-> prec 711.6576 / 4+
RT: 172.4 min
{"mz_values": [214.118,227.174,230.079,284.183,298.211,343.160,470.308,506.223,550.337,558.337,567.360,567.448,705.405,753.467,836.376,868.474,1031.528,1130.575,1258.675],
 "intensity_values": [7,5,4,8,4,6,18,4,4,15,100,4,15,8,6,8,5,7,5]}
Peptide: NVEATSYALLALLLLKDFDSVPPVVR, fairly high, 90%
PTMs: none
Elemental formula: C132H215N31O38
Precursor mass error: +5.9 ppm
Share of listed intensity explained: 75%
Cleavages seen: 7 of 25
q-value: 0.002
Specificity: one end was not made by the enzyme
Stretches of unproven order: N1-V2, A4-A8, L9-L15, D17-V21, P23-R26
Assigned peaks: b2 214.118, int LL 227.174, y5 2+ 284.183, int ALL 298.211, b3 343.160, y4 470.308, int KDFD 506.223, y5-NH3 550.337, y5 567.360, b8 836.376, y10 1130.575, y11 1258.675

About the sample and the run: Proteins were digested with trypsin. Tandem mass spectra were obtained on Q Exactive Plus.